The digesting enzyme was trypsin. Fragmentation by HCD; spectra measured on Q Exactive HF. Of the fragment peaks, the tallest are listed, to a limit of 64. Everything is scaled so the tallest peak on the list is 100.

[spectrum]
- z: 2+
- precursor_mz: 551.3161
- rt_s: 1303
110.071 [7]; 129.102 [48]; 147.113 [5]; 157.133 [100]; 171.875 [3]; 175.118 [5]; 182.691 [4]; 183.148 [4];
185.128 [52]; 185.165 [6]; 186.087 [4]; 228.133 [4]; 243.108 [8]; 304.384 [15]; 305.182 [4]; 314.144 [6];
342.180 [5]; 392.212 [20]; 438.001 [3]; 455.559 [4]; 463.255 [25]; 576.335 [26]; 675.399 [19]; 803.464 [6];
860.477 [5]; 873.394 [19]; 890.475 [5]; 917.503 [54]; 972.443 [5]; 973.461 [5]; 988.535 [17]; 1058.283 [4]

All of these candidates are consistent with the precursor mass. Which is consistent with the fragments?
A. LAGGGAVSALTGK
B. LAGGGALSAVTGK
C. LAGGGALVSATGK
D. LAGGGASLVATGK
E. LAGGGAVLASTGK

Pick E, LAGGGAVLASTGK. The b and y ions that match come to 9 for A, 8 for B, 9 for C, 8 for D and 11 for E.

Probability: 99%
What each peak is: y1 147.113 | y3 305.182 | y4 392.212 | y5 463.255 | y6 576.335 | y7 675.399 | y9 803.464 | y10 860.477 | y11 917.503 | y12 988.535 | b2 185.128 | y1-H2O 129.102 | a2 157.133 | internal-AGG 186.087 | internal-GAV 228.133 | internal-AGGG 243.108